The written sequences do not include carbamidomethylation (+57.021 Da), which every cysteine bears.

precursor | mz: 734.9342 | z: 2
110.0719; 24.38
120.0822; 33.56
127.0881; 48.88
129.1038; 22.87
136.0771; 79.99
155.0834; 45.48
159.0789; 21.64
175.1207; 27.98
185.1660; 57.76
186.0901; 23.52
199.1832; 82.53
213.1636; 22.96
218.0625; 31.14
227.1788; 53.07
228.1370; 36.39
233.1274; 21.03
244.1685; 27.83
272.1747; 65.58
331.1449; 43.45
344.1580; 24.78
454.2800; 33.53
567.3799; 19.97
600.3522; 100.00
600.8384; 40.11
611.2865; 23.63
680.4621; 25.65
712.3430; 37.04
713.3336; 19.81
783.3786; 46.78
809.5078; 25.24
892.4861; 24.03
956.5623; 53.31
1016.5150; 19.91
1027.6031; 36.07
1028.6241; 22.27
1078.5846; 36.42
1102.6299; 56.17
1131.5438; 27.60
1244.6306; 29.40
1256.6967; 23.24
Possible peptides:
1. LVGPPLAETVFTPK (75%)
Neutral mass: 1467.854 Da
Peaks accounted for:
mz,ion
120.08,imm(F)
129.10,y1-18
185.17,a2
213.16,b2
244.17,y2
600.35,y11^2
892.49,y8
1102.63,y10
1256.70,y12

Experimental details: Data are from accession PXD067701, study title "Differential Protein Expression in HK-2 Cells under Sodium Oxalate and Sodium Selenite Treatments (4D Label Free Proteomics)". Material from Homo sapiens was analysed. Cleavage enzyme: trypsin. Precursors were fragmented using HCD; instrument: Q Exactive.